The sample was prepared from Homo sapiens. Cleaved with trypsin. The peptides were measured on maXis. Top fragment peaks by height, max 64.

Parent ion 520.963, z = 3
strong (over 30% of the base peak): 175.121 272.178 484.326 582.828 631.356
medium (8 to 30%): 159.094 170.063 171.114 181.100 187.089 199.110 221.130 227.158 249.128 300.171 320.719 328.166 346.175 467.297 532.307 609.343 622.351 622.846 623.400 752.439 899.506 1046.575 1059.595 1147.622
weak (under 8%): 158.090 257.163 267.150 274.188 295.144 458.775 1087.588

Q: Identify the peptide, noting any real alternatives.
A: LWPTFFERPLVR
Assignment confidence: firm

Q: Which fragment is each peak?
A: 158.090 y1-NH3, 159.094 Imm-W, 171.114 internal PT-CO, 175.121 y1, 199.110 internal PT, 257.163 y2-NH3, 267.150 internal FF-CO, 272.178 a2, 274.188 y2, 295.144 internal FF, 300.171 b2, 320.719 y5++, 328.166 internal PTF-H2O, 346.175 internal PTF, 458.775 y7++, 467.297 y4-NH3, 484.326 y4, 532.307 y8++, 582.828 y9++, 622.351 y10-H2O++, 622.846 y10-NH3++, 623.400 y5-NH3, 631.356 y10++, 752.439 y6-NH3, 899.506 y7-NH3, 1046.575 y8-NH3, 1147.622 y9-NH3

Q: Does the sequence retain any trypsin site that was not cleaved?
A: No.

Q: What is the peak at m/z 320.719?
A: The peak at m/z 320.719 belongs to y5++, i.e. the last 5 residues (RPLVR), charge 2+.

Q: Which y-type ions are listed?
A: y1, y2, y4, y5, y7, y8, y9 and y10.